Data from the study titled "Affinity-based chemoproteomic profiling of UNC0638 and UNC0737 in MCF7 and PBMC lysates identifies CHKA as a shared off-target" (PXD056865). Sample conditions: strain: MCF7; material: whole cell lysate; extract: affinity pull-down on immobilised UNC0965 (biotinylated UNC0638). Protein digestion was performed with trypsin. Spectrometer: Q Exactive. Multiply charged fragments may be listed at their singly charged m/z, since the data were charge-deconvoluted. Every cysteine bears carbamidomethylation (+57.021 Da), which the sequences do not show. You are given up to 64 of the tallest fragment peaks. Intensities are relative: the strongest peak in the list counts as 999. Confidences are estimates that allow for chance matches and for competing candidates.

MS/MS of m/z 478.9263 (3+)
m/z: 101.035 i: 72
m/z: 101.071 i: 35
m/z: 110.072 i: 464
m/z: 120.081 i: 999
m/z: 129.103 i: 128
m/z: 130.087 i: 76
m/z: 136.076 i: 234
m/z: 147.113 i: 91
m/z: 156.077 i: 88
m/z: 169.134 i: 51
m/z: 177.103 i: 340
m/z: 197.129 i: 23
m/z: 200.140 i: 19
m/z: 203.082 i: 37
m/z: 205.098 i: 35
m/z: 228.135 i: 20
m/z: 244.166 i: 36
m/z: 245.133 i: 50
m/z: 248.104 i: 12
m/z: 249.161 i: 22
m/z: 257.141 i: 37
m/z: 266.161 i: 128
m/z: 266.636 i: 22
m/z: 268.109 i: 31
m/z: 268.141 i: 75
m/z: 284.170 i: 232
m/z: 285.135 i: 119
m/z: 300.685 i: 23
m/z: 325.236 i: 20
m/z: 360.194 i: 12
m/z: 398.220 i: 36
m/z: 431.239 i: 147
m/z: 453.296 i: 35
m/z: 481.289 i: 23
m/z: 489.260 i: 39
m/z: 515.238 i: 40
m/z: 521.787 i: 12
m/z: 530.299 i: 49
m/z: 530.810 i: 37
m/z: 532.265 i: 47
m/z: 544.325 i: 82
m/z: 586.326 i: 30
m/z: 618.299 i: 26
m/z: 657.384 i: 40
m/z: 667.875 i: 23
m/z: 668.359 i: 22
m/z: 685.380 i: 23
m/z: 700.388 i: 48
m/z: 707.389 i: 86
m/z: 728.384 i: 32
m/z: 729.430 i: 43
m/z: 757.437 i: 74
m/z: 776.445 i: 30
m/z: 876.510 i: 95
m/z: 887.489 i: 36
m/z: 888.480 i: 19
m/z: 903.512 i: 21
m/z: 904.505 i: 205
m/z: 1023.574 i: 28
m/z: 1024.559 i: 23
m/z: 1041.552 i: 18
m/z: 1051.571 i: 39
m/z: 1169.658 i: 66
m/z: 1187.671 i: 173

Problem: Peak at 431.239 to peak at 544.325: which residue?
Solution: The separation is 113.086, consistent with leucine or isoleucine (L/I) at residue mass 113.084.

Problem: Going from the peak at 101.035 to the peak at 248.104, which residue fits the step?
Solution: The gap equals 147.069 and corresponds to phenylalanine (F), which has a residue mass of 147.068.

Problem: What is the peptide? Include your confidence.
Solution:
* [Carbamyl]-GFQRPVYLFHK	85%
* anything else	15%

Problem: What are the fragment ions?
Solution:
  101.035 b1
  101.071 Imm-Q
  110.072 Imm-H
  120.081 Imm-F
  129.103 y1-H2O
  130.087 y1-NH3
  136.076 Imm-Y
  147.113 y1
  169.134 PV-CO internal
  197.129 PV internal
  248.104 b2
  257.141 FH-CO internal
  266.161 y2-H2O
  266.636 b4^2
  284.170 y2
  285.135 FH internal
  360.194 PVY internal
  398.220 LFH internal
  431.239 y3
  481.289 QRPV internal
  515.238 b4-NH3
  532.265 b4
  544.325 y4
  667.875 y10^2
  700.388 a6
  707.389 y5
  728.384 b6
  903.512 y7
  1187.671 y9